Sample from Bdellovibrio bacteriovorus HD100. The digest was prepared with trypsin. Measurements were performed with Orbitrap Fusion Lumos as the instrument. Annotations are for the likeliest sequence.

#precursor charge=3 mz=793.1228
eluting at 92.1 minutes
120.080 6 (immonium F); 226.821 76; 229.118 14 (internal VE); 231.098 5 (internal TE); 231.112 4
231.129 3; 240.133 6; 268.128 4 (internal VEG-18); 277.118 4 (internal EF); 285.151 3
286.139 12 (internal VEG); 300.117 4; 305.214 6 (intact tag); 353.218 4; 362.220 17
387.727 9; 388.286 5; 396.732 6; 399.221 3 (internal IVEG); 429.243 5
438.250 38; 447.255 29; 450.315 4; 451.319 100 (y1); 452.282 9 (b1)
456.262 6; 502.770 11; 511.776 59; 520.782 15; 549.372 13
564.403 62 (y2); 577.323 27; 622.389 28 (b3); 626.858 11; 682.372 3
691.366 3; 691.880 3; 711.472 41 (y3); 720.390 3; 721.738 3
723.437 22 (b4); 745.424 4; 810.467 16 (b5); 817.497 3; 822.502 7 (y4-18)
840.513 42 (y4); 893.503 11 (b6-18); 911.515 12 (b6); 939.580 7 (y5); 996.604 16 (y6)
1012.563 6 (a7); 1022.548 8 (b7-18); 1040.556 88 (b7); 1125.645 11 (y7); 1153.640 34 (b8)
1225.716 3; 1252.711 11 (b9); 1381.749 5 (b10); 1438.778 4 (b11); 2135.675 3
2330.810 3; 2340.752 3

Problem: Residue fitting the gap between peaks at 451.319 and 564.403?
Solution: Observed difference: 113.084. Matching residue: leucine or isoleucine (L/I). Residue mass: 113.084.

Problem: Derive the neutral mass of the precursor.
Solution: 2376.347 Da, the result of (m/z minus 1.00728) times 3.

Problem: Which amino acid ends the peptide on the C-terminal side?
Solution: Lysine [K].

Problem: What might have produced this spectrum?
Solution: (tmtpro)-FGLTSTEIVEGVEFLK(tmtpro) (prob. 0.99)

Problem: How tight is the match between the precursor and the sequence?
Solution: Computed m/z 793.1219, giving +1.2 ppm error.